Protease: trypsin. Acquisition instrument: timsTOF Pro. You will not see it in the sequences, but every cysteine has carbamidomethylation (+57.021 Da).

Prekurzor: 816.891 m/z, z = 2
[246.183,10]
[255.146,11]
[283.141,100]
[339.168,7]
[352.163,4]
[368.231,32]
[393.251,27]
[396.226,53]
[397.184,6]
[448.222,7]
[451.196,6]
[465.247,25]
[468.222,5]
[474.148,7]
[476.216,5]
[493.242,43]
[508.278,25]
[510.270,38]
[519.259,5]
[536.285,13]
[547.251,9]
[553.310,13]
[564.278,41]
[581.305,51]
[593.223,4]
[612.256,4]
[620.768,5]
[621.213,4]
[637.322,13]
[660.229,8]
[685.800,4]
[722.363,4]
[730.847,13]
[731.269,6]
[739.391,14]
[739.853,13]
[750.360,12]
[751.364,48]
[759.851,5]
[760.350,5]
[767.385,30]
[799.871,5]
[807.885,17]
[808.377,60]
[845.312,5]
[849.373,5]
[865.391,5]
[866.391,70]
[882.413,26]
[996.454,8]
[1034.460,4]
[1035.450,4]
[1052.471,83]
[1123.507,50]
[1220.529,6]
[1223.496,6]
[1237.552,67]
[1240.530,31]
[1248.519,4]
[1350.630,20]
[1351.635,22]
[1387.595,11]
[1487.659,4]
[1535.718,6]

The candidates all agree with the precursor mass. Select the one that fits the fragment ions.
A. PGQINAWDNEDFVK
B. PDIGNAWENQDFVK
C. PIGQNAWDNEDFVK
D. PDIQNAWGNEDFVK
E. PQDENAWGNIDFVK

Select A (PGQINAWDNEDFVK). The b and y ions that match come to 21 for A, 6 for B, 18 for C, 11 for D and 6 for E.

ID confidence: 0.99
Explained peaks: 246.183 y_2+ | 255.146 a_3+ | 283.141 b_3+ | 368.231 a_4+ | 393.251 y_3+ | 396.226 b_4+ | 474.148 int(DNED) | 493.242 b_5-NH3+ | 508.278 y_4+ | 510.270 b_5+ | 553.310 a_6+ | 564.278 b_6-NH3+ | 581.305 b_6+ | 637.322 y_5+ | 730.847 y_12-H2O++ | 739.391 a_7+ | 739.853 y_12++ | 750.360 b_7-NH3+ | 751.364 y_6+ | 759.851 y_13-NH3++ | 760.350 y_13-NH3++ 13C | 767.385 b_7+ | 807.885 prec-H2O++ | 808.377 prec-NH3++ | 865.391 b_8-NH3+ | 866.391 y_7+ | 882.413 b_8+ | 996.454 b_9+ | 1034.460 y_8-H2O+ | 1035.450 y_8-NH3+ | 1052.471 y_8+ | 1123.507 y_9+ | 1220.529 y_10-NH3+ | 1223.496 b_11-NH3+ | 1237.552 y_10+ | 1240.530 b_11+ | 1350.630 y_11+ | 1351.635 y_11+ 13C | 1387.595 b_12+ | 1535.718 y_13+